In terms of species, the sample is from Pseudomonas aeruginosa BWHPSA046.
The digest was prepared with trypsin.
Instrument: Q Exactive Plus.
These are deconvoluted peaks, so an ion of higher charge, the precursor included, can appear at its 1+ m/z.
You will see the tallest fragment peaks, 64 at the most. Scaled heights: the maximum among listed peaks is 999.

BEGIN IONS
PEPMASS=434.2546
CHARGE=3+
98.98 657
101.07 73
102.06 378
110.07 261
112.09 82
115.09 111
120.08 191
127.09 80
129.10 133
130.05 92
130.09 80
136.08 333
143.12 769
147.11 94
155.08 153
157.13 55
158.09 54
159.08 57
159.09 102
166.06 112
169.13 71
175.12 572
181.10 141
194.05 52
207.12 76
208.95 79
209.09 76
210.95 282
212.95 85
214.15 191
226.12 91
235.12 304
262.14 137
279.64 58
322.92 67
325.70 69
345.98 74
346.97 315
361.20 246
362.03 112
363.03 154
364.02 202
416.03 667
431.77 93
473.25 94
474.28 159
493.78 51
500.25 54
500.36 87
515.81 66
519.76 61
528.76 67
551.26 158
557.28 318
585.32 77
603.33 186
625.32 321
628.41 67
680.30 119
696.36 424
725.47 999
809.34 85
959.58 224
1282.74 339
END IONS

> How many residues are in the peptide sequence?
Residue count: 12.

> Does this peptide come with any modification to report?
No reportable modification.

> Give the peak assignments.
- 101.07: a1
- 110.07: H immonium
- 112.09: R-NH3 immonium
- 158.09: y1-NH3
- 175.12: y1
- 279.64: b6-H2O 2+
- 431.77: y7 2+
- 500.36: y4
- 515.81: y9 2+
- 628.41: y5
- 725.47: y6
- 959.58: y8

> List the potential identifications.
#1 QAAAPHPQLLVR | 0.99

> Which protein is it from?
Probable deoxyguanosinetriphosphate triphosphohydrolase (dgt, Q9I4L1), residues 430 to 441.